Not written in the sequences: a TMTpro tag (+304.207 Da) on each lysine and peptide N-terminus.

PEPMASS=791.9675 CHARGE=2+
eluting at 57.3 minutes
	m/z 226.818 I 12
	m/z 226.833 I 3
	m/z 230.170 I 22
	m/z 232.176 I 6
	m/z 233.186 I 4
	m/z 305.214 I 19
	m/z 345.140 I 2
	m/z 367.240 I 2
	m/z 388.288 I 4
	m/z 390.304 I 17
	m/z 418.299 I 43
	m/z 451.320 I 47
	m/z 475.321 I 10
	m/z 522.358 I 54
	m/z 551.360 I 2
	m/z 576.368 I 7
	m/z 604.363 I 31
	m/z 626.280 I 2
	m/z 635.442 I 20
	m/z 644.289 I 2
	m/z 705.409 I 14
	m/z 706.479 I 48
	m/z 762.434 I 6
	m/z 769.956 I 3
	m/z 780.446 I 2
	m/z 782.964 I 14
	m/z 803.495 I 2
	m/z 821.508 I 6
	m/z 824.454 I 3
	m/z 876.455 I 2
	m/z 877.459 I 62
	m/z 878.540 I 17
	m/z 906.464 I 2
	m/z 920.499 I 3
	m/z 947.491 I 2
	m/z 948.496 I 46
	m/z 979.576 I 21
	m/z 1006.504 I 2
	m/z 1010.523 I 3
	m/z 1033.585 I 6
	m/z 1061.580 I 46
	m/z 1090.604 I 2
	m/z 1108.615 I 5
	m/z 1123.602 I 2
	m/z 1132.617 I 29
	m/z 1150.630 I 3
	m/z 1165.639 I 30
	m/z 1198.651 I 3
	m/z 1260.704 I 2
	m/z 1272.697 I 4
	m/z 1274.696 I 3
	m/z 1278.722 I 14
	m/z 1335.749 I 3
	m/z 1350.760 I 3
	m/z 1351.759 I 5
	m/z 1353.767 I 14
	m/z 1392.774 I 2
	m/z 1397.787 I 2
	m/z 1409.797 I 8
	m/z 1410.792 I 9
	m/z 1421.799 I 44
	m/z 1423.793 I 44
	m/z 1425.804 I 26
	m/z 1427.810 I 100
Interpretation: LGETGDAIAK (confidence 99%)
Theoretical neutral mass: 1581.9223 Da | Precursor neutral mass: 1581.920 Da | Residues the ladder does not order: none
Fragment annotation:
305.214 whole tag
345.140 int GETG
390.304 a1
418.299 b1
451.320 y1
475.321 b2
522.358 y2
576.368 a3
604.363 b3
635.442 y3
705.409 b4
706.479 y4
762.434 b5
782.964 prec-H2O++
803.495 y5-H2O
821.508 y5
877.459 b6
920.499 a7
948.496 b7
979.576 y7
1033.585 a8
1061.580 b8
1090.604 y8-H2O
1108.615 y8
1132.617 b9
1165.639 y9

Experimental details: Cleaved with trypsin. Acquisition instrument: Orbitrap Fusion Lumos.